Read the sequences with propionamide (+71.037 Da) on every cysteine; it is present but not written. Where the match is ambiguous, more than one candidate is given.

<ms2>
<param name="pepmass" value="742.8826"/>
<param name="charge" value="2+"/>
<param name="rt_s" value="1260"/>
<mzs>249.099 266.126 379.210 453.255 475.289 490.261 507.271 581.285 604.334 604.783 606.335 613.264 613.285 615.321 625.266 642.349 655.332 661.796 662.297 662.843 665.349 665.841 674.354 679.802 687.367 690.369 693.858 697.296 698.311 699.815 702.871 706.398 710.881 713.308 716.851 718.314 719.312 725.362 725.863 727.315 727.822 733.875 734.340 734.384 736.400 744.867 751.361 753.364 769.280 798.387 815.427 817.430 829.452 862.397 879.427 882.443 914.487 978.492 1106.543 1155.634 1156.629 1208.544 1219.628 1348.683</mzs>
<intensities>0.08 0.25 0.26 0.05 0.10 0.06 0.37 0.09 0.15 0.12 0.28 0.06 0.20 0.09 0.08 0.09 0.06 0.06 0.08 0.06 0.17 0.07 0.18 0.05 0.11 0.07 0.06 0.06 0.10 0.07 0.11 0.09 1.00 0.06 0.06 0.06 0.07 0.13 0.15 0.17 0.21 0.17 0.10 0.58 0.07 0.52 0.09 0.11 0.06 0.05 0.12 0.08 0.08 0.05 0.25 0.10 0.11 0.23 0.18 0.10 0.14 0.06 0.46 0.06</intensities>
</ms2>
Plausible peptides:
  HQLQVQM[Oxidation]ENTLK: almost certain, 99%
Calculated monoisotopic mass: 1483.7453 Da | Error: +3.6 ppm | Intensity explained: 64% | Backbone bonds with an ion: 9 of 11 | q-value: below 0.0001 | Species: Homo sapiens | Residues the ladder does not order: N9-T10, L11-K12
Fragment annotation:
* 249.10 = b2-17
* 266.13 = b2
* 379.21 = b3
* 475.29 = y4
* 507.27 = b4
* 604.33 = y5
* 604.78 = b10-17^2
* 606.34 = b5
* 613.29 = b10^2
* 642.35 = y11-64^2
* 665.35 = y11-18^2
* 665.84 = y11-17^2
* 674.35 = y11^2
* 687.37 = y6-64
* 706.40 = a6
* 710.88 = precursor-64^2
* 733.88 = precursor-18^2
* 734.34 = y6-17
* 734.38 = b6
* 751.36 = y6
* 815.43 = y7-64
* 817.43 = b7-64
* 862.40 = y7-17
* 879.43 = y7
* 978.49 = y8
* 1106.54 = y9
* 1155.63 = y10-64
* 1208.54 = b10-17
* 1219.63 = y10

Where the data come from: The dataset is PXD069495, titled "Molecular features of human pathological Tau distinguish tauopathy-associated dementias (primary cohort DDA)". Sample origin: Homo sapiens. The sample: material: cerebral cortex; clinical group: chronic traumatic encephalopathy; extract: sarkosyl-insoluble fraction. The protease used was trypsin. Measured on timsTOF Pro.